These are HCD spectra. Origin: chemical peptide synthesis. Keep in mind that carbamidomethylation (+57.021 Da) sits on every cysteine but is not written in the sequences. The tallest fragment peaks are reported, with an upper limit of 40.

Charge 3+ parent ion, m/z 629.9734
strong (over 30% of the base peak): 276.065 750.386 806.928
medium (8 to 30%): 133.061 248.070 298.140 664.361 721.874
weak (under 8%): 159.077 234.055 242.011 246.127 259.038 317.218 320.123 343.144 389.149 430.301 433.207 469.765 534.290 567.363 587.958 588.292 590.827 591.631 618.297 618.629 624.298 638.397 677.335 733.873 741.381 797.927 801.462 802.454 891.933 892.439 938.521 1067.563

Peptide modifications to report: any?
Negative.

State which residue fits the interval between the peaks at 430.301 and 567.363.
The difference is 137.062, which corresponds to histidine (H), residue mass 137.059.

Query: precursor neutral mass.
1886.898 Da = 3 × (m/z − 1.00728).

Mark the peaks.
248.070,a2
276.065,b2
317.218,y3
320.123,internal-GDF
389.149,b3
430.301,y4
433.207,internal-LGDF
469.765,y8++
534.290,y9++
567.363,y5
590.827,y10++
591.631,y15+++
624.298,p-NH3+++
638.397,y6
664.361,y11++
721.874,y12++
741.381,y13-H2O++
750.386,y13++
797.927,y14-H2O++
801.462,y7
806.928,y14++
938.521,y8
1067.563,y9

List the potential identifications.
DCLGDFIEHYAHLGLK
Match probability: 0.99